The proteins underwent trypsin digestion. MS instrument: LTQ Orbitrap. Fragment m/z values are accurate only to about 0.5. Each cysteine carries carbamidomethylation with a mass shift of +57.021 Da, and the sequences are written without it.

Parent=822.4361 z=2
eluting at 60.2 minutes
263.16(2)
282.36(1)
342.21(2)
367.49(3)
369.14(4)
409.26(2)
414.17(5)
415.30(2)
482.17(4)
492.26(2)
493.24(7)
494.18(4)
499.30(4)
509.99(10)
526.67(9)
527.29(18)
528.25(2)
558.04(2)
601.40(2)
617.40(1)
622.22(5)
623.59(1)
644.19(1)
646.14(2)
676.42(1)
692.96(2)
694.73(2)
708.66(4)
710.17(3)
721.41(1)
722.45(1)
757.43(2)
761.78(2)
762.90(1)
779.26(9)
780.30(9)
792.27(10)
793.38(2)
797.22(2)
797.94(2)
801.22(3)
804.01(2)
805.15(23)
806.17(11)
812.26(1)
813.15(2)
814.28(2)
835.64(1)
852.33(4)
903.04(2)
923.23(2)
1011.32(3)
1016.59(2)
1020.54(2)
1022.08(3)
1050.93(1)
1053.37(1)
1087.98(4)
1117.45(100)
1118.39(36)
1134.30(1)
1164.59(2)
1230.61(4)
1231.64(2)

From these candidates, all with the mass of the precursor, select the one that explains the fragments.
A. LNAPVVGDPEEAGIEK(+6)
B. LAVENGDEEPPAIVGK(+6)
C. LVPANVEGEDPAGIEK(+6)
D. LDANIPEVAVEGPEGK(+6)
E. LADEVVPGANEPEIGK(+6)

D
The b and y ion matches total 3 for A, 4 for B, 3 for C, 13 for D and 3 for E.

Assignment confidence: almost certain
Interpreted peaks: 414.17: b4 | 493.24: y5 | 499.30: a5 | 509.99: b5-NH3 | 527.29: b5 | 528.25: b5 isotope | 622.22: y6 | 792.27: y8 | 793.38: y8 isotope | 852.33: b8 | 1117.45: y11 | 1118.39: y11 isotope | 1230.61: y12 | 1231.64: y12 isotope